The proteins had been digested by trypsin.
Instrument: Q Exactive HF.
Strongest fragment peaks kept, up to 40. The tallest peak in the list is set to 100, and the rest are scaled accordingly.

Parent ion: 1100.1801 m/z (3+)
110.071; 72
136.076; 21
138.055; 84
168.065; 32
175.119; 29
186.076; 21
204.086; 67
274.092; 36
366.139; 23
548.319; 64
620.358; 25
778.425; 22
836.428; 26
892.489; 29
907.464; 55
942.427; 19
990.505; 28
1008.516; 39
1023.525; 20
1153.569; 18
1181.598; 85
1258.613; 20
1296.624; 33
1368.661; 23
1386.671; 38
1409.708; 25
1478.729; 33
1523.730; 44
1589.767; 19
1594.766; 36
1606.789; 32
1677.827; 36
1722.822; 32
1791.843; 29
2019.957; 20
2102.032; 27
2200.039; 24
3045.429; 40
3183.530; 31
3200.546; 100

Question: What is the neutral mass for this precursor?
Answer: Subtract 1.00728 from the m/z and multiply the result by 3: 3297.518 Da.

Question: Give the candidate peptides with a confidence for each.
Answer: (tmtpro)-SLDSAETYSQHAQS(ph)LDGTMGSSIPLYR (99%)

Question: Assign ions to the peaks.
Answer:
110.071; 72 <imm. H>
136.076; 21 <imm. Y>
138.055; 84 <?>
168.065; 32 <?>
175.119; 29 <y1>
186.076; 21 <?>
204.086; 67 <?>
274.092; 36 <?>
366.139; 23 <?>
548.319; 64 <y4>
620.358; 25 <b3>
778.425; 22 <b5>
836.428; 26 <?>
892.489; 29 <y8>
907.464; 55 <b6>
942.427; 19 <?>
990.505; 28 <b7-18>
1008.516; 39 <b7>
1023.525; 20 <y9>
1153.569; 18 <b8-18>
1181.598; 85 <y11>
1258.613; 20 <b9>
1296.624; 33 <y12>
1368.661; 23 <b10-18>
1386.671; 38 <b10>
1409.708; 25 <y13>
1478.729; 33 <y14-98>
1523.730; 44 <b11>
1589.767; 19 <?>
1594.766; 36 <b12>
1606.789; 32 <y15-98>
1677.827; 36 <y16-98>
1722.822; 32 <b13>
1791.843; 29 <b14-98>
2019.957; 20 <b16-98>
2102.032; 27 <?>
2200.039; 24 <?>
3045.429; 40 <?>
3183.530; 31 <?>
3200.546; 100 <?>

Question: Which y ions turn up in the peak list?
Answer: y1, y4, y8, y9, y11, y12 and y13.

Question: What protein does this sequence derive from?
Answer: Sorbin and SH3 domain-containing protein 2 (Sorbs2, O35413), residues 130 to 156.

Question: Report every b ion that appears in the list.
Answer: b3, b5, b6, b7, b9, b10, b11, b12 and b13.